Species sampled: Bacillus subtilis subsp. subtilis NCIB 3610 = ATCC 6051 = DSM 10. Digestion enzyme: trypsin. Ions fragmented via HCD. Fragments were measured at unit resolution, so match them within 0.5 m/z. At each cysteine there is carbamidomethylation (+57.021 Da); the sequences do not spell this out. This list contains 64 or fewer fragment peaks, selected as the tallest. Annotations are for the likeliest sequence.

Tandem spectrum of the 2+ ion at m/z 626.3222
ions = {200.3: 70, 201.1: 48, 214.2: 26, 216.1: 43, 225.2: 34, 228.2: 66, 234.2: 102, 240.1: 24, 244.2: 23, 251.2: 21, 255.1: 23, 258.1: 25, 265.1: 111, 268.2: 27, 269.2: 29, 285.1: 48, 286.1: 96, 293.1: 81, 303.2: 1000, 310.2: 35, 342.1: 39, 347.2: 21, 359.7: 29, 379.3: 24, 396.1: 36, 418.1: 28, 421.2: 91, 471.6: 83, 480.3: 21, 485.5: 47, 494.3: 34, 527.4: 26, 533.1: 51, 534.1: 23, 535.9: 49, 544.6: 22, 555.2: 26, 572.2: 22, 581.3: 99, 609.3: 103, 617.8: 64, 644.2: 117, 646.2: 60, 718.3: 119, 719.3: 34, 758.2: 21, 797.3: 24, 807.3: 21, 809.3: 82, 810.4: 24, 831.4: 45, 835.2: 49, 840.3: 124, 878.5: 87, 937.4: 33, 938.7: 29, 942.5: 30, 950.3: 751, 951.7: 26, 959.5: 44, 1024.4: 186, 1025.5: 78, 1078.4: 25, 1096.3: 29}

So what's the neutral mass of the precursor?
Result 1250.630 Da; calc: (m/z − 1.00728) × 2.

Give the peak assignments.
- 234.2: y2
- 347.2: y3
- 494.3: y4
- 581.3: y5
- 718.3: y6
- 359.7: y6++
- 831.4: y7
- 959.5: y8
- 480.3: y8++
- 293.1: b2
- 421.2: b3
- 216.1: y2-H2O
- 942.5: y8-NH3
- 265.1: a2
- 719.3: y6 isotope

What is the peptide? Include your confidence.
YEQIHSFLSK, 0.99

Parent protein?
Endospore coat-associated protein YheC (yheC, O07544), residues 134 to 143.

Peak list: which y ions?
y2, y3, y4, y5, y6, y7 and y8.